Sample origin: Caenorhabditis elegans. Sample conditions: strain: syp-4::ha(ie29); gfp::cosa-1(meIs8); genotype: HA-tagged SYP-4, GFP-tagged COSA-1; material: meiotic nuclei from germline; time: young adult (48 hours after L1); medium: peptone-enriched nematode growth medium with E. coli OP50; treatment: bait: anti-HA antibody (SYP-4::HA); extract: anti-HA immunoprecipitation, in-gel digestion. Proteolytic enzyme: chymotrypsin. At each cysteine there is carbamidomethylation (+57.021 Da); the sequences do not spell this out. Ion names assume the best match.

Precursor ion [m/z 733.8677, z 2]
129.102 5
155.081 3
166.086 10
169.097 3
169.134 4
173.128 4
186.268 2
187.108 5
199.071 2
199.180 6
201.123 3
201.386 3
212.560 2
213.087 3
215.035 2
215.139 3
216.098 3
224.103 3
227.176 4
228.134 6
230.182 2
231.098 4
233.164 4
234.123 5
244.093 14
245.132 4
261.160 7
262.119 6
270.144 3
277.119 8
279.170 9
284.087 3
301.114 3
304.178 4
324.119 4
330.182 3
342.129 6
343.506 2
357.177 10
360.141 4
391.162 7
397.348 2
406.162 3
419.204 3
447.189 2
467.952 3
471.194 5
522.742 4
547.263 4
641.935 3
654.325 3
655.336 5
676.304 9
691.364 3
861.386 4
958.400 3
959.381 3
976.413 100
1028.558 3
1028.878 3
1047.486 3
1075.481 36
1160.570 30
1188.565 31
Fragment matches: 166.086 y1 | 279.170 y2 | 304.178 b2 | 419.204 b3 | 547.263 b4 | 676.304 b5 | 861.386 b7 | 976.413 b8 | 1075.481 b9 | 1188.565 b10 | 261.160 y2-H2O | 958.400 b8-H2O | 959.381 b8-NH3 | 1047.486 a9 | 1160.570 a10 | 199.180 internal LL-CO | 216.098 internal DQ-CO | 227.176 internal LL | 244.093 internal DQ | 301.114 internal GQD
Assignment: FRDQEGQDVLLF, 99%
Modifications: none
Calculated mass: 1465.7201 Da
Bonds covered: 9 of 11
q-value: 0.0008
Source protein: ATP synthase subunit beta, mitochondrial (atp-2, P46561)
Protein positions: 302-313